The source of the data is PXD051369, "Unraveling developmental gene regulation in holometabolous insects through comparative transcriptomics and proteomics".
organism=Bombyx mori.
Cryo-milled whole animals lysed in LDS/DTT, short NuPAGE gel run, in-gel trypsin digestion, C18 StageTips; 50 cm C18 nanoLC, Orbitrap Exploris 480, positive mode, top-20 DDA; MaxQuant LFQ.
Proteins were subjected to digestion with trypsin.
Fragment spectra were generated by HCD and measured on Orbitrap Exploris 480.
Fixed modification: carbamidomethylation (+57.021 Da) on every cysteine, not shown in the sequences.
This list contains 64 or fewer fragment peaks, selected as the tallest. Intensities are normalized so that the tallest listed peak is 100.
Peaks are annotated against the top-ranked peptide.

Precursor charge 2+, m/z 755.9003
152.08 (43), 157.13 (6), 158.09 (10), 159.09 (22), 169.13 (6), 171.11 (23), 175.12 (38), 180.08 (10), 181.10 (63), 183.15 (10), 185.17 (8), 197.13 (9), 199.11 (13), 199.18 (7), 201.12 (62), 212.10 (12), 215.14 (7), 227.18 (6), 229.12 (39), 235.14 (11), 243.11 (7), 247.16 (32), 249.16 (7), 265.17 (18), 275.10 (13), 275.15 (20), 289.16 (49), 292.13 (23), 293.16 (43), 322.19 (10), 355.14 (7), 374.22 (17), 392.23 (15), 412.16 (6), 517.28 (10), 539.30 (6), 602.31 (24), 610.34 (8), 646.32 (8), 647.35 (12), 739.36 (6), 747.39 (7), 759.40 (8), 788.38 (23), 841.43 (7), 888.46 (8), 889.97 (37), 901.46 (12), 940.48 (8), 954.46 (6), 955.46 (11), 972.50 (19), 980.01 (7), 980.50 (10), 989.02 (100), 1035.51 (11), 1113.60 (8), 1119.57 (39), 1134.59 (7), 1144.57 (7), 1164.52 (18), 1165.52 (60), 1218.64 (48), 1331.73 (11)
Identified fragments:
175.12,y1 +R
602.31,y5
788.38,y7 +GE
901.46,y8 +I
972.50,y9 +A
1119.57,y10 +F
1218.64,y11 +V
1331.73,y12 +L
180.08,b1 +(ac)-H
293.16,b2 +L
392.23,b3 +V
610.34,b5 +FA
158.09,y1-NH3
275.15,b2-H2O
374.22,b3-H2O
152.08,a1
265.17,a2
747.39,p-NH3++
Possible identities:
1. (ac)-HLVFAIGEPCIGR - 60%
2. anything else - 40%
Neutral mass: 1509.786 Da